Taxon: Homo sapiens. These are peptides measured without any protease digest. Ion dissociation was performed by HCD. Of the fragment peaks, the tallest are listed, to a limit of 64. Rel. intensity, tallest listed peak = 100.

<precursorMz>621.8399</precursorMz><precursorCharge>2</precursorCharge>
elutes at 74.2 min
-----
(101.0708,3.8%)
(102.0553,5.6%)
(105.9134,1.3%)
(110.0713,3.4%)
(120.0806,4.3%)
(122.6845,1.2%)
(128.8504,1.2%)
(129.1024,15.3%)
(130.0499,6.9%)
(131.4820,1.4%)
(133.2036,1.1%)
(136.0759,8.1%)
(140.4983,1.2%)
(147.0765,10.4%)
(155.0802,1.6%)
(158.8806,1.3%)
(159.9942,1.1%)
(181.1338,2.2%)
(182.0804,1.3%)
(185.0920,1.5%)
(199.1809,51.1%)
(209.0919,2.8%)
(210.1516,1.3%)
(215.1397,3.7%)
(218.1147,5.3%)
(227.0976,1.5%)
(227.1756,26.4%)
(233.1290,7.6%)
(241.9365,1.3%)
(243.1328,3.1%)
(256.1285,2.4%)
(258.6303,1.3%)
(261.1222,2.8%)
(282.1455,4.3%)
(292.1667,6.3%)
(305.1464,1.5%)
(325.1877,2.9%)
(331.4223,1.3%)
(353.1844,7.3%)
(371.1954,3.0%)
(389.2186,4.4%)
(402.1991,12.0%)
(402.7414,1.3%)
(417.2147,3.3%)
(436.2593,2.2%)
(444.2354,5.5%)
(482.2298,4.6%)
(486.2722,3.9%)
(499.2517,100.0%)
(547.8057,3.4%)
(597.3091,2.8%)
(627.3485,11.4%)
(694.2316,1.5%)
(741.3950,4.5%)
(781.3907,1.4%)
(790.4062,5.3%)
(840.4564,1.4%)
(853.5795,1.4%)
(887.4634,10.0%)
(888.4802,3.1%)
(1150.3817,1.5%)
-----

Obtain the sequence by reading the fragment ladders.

A neutral mass of 1241.665 Da follows from the precursor at m/z 621.8399 with charge 2+.

y series, C-terminal end first, starting from the mass of water plus a proton (19.018):
y1 147.0765: +128.0587 = Q
y2 218.1147: +71.0382 = A
y3 305.1464: +87.0317 = S
y4 402.1991: +97.0527 = P
y5 499.2517: +97.0526 = P
y6 627.3485: +128.0968 = K
y7 790.4062: +163.0577 = Y
y8 887.4634: +97.0572 = P
Beyond the last y ion, up to the whole peptide (MH+): 355.21 = a gap of unknown composition

Combined: {355.21}PYKPPSAQ. These steps give only the mass of each gap.

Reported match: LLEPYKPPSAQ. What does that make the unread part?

355.21 = LLE (calculated 355.211)
Whole peptide: calculated 1241.666 Da, measured 1241.665.

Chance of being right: 99%
Peak assignments:
- imm(Q), 101.0708
- imm(E), 102.0553
- y1-NH3, 130.0499
- imm(Y), 136.0759
- y1, 147.0765
- internal-PS, 185.0920
- a2, 199.1809
- internal-LE-CO, 215.1397
- y2, 218.1147
- b2, 227.1756
- internal-PY-CO, 233.1290
- internal-LE, 243.1328
- internal-PSA, 256.1285
- internal-PY, 261.1222
- internal-PPS, 282.1455
- internal-YK, 292.1667
- y3, 305.1464
- internal-PPSA, 353.1844
- internal-PYK, 389.2186
- y4, 402.1991
- y8^2, 444.2354
- y5-NH3, 482.2298
- internal-PYKP, 486.2722
- y5, 499.2517
- y6, 627.3485
- y7, 790.4062
- y8, 887.4634